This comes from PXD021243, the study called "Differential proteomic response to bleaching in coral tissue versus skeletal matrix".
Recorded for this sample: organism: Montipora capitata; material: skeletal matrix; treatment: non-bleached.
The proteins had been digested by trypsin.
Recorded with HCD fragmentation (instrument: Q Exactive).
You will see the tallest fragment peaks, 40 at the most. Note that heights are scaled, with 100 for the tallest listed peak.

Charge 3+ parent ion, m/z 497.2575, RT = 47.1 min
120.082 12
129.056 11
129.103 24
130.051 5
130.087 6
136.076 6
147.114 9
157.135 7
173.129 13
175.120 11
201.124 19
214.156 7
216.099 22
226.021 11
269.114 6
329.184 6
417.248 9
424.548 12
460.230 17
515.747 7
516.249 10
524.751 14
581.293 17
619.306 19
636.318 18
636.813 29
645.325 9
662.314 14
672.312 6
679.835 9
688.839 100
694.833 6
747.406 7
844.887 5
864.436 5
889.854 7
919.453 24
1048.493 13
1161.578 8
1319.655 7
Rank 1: ISQIEKEDDVGTR (99%)
Modified residues: none | Error: +5.8 ppm | Explained intensity: 64% | Neutral mass: 1488.751 Da | Order not shown by the fragments: K6-E7, D8-T12
Marked peaks:
173.13	a2
175.12	y1
201.12	b2
216.10	internal-SQ
329.18	b3
460.23	y8++
515.75	y9-H2O++
524.75	y9++
581.29	y10++
636.32	y11-H2O++
636.81	y11-NH3++
645.33	y11++
662.31	y6
679.84	y12-H2O++
688.84	y12++
919.45	y8
1048.49	y9
1161.58	y10